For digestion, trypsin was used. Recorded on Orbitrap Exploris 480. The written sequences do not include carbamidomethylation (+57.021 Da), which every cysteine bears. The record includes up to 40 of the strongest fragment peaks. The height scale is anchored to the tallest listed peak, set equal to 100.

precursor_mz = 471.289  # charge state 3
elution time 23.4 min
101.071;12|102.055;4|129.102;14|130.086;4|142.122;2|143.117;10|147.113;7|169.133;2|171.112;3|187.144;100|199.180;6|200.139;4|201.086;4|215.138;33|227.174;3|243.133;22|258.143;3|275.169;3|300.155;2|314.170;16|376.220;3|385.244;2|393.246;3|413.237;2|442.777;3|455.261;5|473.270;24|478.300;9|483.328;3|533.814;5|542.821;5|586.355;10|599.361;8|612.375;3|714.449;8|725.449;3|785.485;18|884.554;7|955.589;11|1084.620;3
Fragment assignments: 147.113: y1, 275.169: y2, 376.220: y3, 473.270: y4, 586.355: y5, 714.449: y6, 785.485: y7, 393.246: y7 2+, 884.554: y8, 442.777: y8 2+, 955.589: y9, 478.300: y9 2+, 542.821: y10 2+, 599.361: y11 2+, 215.138: b2, 129.102: y1-H2O, 130.086: y1-NH3, 258.143: y2-NH3, 455.261: y4-H2O, 533.814: y10-H2O 2+, 187.144: a2, 143.117: int AV-CO, 171.112: int AV, 199.180: int LL-CO, 200.139: int AK, 201.086: int EA, 227.174: int LL, 243.133: int LE, 300.155: int EAV, 314.170: int LEA, 413.237: int LEAV, 101.071: imm Q, 102.055: imm E
What it could be: {"TLLEAVAKLPTQK": 0.99}
Modified residues: none
Monoisotopic mass: 1410.8446 Da
Explained intensity: 95%
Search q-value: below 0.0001